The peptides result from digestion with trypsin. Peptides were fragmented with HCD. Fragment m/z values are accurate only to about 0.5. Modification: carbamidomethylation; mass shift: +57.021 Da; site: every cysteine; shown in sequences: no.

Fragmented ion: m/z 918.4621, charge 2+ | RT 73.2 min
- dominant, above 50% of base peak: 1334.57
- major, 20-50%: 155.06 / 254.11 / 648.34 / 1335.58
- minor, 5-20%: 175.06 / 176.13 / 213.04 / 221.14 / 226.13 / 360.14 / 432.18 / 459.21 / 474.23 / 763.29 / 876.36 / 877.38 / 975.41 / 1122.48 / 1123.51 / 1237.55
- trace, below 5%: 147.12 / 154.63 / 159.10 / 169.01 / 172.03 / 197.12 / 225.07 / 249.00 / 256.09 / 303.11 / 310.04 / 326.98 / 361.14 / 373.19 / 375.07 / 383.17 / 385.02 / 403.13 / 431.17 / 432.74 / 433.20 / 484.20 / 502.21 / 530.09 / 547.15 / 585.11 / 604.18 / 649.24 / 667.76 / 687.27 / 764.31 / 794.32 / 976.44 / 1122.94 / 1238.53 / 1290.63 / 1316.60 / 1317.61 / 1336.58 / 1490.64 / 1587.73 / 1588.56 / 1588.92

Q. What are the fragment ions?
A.
175.06	y1 +R
361.14	y3 +SV
432.18	y4 +A
547.15	y5 +D
648.34	y6 +T
763.29	y7 +D
876.36	y8 +L
975.41	y9 +V
1122.48	y10 +F
1237.55	y11 +D
1334.57	y12 +P
667.76	y12^2
1490.64	y14 +GV
1587.73	y15 +P
794.32	y15^2
249.00	b2 +FT
403.13	b4 +PG
502.21	b5 +V
256.09	y2-H2O
1316.60	y12-H2O
385.02	b4-H2O
484.20	b5-H2O
221.14	a2
375.07	a4
474.23	a5
649.24	y6+i
764.31	y7+i
877.38	y8+i
976.44	y9+i
1238.53	y11+i
1335.58	y12+i
1588.56	y15+i

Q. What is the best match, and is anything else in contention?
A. FTPGVPDFVLDTDASVR - almost certain

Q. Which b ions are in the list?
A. b2, b4 and b5.

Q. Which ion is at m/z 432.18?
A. Peak m/z 432.18 -> y4: the last 4 residues (ASVR), charge 1+.